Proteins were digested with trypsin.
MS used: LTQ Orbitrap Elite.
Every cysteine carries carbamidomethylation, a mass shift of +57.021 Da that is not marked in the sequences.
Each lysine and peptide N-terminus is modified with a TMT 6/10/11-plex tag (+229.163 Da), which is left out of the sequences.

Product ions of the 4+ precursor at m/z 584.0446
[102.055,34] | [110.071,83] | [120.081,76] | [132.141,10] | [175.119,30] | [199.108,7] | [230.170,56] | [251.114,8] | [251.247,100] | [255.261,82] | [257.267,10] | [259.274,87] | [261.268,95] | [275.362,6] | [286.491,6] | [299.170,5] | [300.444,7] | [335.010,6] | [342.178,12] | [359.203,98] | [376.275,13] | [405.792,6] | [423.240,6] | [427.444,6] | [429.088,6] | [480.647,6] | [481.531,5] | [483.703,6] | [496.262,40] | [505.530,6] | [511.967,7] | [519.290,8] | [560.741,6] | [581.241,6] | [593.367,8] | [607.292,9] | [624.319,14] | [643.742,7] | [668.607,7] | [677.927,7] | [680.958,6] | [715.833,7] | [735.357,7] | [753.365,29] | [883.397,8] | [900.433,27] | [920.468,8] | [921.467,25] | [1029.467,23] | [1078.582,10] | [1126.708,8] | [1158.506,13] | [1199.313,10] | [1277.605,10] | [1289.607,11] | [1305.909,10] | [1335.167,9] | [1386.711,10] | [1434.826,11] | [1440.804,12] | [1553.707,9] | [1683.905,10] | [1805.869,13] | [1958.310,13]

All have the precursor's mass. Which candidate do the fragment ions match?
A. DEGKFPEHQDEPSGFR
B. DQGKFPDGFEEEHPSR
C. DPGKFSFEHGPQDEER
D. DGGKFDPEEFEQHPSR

D - DGGKFDPEEFEQHPSR. Ion matches (b and y): 1 for A, 4 for B, 1 for C and 9 for D.

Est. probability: 0.99
Peak assignments: 175.119 y1+, 359.203 y3+, 496.262 y4+, 624.319 y5+, 753.365 y6+, 900.433 y7+, 1029.467 y8+, 1158.506 y9+, 1078.582 b6+, 342.178 y3-NH3+, 607.292 y5-NH3+, 735.357 y6-H2O+, 883.397 y7-NH3+, 102.055 Imm-E, 110.071 Imm-H, 120.081 Imm-F, 230.170 intact tag